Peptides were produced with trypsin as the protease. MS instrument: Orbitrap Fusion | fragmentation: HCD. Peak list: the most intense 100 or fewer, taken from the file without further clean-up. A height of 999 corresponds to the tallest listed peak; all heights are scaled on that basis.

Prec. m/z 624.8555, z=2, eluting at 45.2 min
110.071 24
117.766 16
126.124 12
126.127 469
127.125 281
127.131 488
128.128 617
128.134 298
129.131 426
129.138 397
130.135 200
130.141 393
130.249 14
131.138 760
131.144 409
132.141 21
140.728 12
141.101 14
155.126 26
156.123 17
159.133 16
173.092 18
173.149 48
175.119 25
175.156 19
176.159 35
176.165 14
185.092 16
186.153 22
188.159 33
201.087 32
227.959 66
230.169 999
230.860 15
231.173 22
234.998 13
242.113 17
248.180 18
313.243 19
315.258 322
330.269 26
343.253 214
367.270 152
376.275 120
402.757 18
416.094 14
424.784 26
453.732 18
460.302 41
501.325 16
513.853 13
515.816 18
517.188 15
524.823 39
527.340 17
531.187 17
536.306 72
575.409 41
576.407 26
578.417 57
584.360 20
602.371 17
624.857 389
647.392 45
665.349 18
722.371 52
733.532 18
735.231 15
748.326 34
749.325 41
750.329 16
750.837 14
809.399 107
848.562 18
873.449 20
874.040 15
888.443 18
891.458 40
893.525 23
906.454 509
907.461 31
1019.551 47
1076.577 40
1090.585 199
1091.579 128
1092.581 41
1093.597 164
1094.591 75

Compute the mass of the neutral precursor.
It comes to 1247.696 Da, via (m/z − 1.00728) × 2.

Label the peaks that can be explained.
376.275 = y1+ | 536.306 = y2+ | 665.349 = y3+ | 722.371 = y4+ | 809.399 = y5+ | 906.454 = y6+ | 453.732 = y6++ | 343.253 = b1+ | 527.340 = b3+ | 584.360 = b4+ | 888.443 = y6-H2O+ | 315.258 = a1+ | 624.857 = prec++ | 242.113 = int PSG | 531.187 = int PSGEC(cam) | 230.169 = cleaved tag | 126.124 = tag reporter | 126.127 = tag reporter | 127.125 = tag reporter | 127.131 = tag reporter | 128.128 = tag reporter | 128.134 = tag reporter | 129.131 = tag reporter | 129.138 = tag reporter | 130.135 = tag reporter | 130.141 = tag reporter | 131.138 = tag reporter | 131.144 = tag reporter | 132.141 = tag reporter isotope | 231.173 = cleaved tag isotope | 907.461 = y6+ isotope

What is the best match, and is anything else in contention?
- (tmt)-IPSGEC(cam)K(tmt) (0.99)

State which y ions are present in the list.
y1, y2, y3, y4, y5 and y6.

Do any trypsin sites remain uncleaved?
No missed cleavages.

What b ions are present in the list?
b1, b3 and b4.

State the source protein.
Uncharacterized protein, isoform B (Dmel\CG5114, M9NE98), residues 204 to 210.